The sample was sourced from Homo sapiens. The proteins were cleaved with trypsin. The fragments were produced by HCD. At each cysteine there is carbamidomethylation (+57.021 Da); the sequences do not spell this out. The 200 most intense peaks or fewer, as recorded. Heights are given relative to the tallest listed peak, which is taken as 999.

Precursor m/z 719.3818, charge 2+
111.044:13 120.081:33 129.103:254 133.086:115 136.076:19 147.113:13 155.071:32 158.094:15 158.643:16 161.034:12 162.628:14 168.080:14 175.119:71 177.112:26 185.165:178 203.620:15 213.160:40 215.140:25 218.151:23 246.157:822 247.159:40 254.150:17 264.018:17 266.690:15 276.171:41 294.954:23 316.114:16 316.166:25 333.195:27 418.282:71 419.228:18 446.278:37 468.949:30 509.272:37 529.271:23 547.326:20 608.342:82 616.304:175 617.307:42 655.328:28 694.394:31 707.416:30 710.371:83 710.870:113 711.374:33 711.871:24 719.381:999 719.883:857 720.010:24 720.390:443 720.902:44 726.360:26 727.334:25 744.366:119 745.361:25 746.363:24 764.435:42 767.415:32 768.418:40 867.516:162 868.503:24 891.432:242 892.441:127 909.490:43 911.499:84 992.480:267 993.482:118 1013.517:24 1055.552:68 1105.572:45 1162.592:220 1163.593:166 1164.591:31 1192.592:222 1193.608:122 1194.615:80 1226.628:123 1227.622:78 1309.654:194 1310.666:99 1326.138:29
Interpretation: KFGLTFQSPADAR (very strong, 99%)
Modifications: none
Monoisotopic mass: 1436.7412 Da
Explained intensity: 74%
Order not shown by the fragments: P9-D11
Fragment matches:
719.38  parent++
719.88  parent++ 13C
246.16  y2
720.39  parent++ 13C2
992.48  y9
891.43  y8
1192.59  b11
1162.59  y11
1309.65  y12
616.30  y6
1163.59  y11 13C
892.44  y8 13C
744.37  y7
993.48  y9 13C
710.87  parent-NH3++
1310.67  y12 13C
710.37  parent-H2O++
175.12  y1
418.28  a4
1105.57  y10
909.49  b8
617.31  y6 13C
276.17  b2
247.16  y2 13C
446.28  b4
711.37  parent-NH3++ 13C
120.08  F immonium
694.39  b6
1164.59  y11 13C2
655.33  y12++
333.20  b3
726.36  y7-H2O
727.33  y7-NH3
215.14  internal LT
316.17  b3-NH3
711.87  parent-NH3++ 13C2
529.27  y5
547.33  b5
419.23  internal FGLT
158.09  y1-NH3